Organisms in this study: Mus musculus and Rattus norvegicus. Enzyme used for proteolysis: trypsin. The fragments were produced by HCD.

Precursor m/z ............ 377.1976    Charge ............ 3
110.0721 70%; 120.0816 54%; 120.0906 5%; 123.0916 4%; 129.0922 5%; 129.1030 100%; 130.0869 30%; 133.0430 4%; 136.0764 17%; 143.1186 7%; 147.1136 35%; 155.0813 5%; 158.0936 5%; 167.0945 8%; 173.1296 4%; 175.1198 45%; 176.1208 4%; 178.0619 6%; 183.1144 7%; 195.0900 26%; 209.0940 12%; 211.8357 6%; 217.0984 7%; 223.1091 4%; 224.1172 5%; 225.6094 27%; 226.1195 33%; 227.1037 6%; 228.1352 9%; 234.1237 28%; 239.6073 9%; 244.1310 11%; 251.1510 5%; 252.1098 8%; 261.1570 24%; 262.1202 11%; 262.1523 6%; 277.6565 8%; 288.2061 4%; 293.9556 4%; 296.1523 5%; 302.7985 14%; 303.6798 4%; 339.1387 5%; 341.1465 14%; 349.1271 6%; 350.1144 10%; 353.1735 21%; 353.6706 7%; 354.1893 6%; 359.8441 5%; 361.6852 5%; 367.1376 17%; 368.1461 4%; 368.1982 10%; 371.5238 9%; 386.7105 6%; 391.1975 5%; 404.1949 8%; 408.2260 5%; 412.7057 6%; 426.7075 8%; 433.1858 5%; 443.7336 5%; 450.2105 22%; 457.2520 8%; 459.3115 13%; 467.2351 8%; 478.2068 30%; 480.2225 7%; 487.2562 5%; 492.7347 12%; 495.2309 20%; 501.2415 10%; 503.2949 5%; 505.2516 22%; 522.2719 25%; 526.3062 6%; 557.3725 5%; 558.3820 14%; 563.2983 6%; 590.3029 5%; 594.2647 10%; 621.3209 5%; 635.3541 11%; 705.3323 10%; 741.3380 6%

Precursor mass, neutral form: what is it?
1128.571 Da, i.e. (m/z − 1.00728) × 3.

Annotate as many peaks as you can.
147.1136  y1 +K
261.1570  y2 +N
408.2260  y3 +F
522.2719  y4 +N
635.3541  y5 +L
386.7105  y6++ +H
443.7336  y7++ +N
501.2415  y8++ +D
244.1310  b2 +KD
495.2309  b4 +NH
361.6852  b6++ +LN
129.1030  y1-H2O
130.0869  y1-NH3
391.1975  y3-NH3
492.7347  y8-NH3++
226.1195  b2-H2O
227.1037  b2-NH3
341.1465  b3-NH3
478.2068  b4-NH3
239.6073  b4-NH3++
590.3029  b5-H2O
296.1523  b5-NH3++
705.3323  b6-NH3
353.1735  b6-NH3++
426.7075  b7-NH3++
467.2351  a4
371.5238  precursor-NH3+++
224.1172  internal NH-CO
228.1352  internal LN
234.1237  internal NF-CO
251.1510  internal HL
252.1098  internal NH
262.1202  internal NF
367.1376  internal DNH
480.2225  internal DNHL
110.0721  immonium H
120.0816  immonium F

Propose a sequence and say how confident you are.
KDNHLNFNK
Confidence: near certain, 99%

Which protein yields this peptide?
Intersectin-1 (Itsn1, Q9Z0R4, Mus musculus), residues 921 to 929; number of other genes with the same peptide: 1.

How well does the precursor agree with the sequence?
Theoretical m/z 377.1965; mass error +3.0 ppm.

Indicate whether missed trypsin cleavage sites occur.
missed=1; after K1.